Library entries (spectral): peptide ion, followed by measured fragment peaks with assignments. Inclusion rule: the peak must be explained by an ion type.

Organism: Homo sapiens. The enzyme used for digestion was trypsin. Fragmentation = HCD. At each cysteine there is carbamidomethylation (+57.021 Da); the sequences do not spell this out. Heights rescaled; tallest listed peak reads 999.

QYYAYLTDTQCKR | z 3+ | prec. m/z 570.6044
<peaks>
101.071 : 44 = a1
136.076 : 999 = Y immonium
175.119 : 85 = y1
207.113 : 138 = internal-YA-CO
235.108 : 133 = internal-YA
249.159 : 86 = internal-YL-CO
264.134 : 122 = a2
274.119 : 65 = b2-H2O
277.155 : 35 = internal-YL
292.130 : 42 = b2
346.679 : 97 = y5++
398.171 : 77 = internal-YYA
404.192 : 33 = y6++
438.165 : 122 = b3-NH3
445.710 : 30 = y7-H2O++
454.716 : 159 = y7++
463.244 : 94 = y3
508.219 : 104 = b4-H2O
509.209 : 79 = b4-NH3
511.259 : 179 = y8++
564.600 : 158 = p-H2O+++
591.302 : 78 = y4
592.790 : 193 = y9++
628.307 : 174 = y10++
671.282 : 167 = b5-H2O
692.349 : 153 = y5
709.838 : 107 = y11++
784.367 : 56 = b6-H2O
790.350 : 33 = y6-NH3
807.376 : 194 = y6
908.422 : 341 = y7
1021.507 : 99 = y8
</peaks>
Reliability: 0.99

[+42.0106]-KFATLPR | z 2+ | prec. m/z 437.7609
<peaks>
120.081 : 39 = F immonium
143.118 : 130 = a1
175.119 : 113 = y1
255.146 : 102 = y2-NH3
272.171 : 232 = y2
290.187 : 757 = a2
318.182 : 232 = b2
385.256 : 90 = y3
389.218 : 121 = b3
486.303 : 319 = y4
539.333 : 45 = y5-H2O
557.342 : 999 = y5
704.412 : 227 = y6
</peaks>
Reliability: 0.95

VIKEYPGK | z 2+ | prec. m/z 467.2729
<peaks>
129.102 : 545 = y1-H2O
130.086 : 116 = y1-NH3
136.075 : 42 = Y immonium
147.112 : 127 = y1
185.165 : 999 = a2
204.134 : 56 = y2
213.160 : 290 = b2
301.187 : 350 = y3
361.197 : 50 = y6++
446.237 : 41 = y4-H2O
464.249 : 170 = y4
575.284 : 124 = y5-H2O
593.293 : 309 = y5
721.388 : 807 = y6
834.469 : 56 = y7
</peaks>
Reliability: 0.99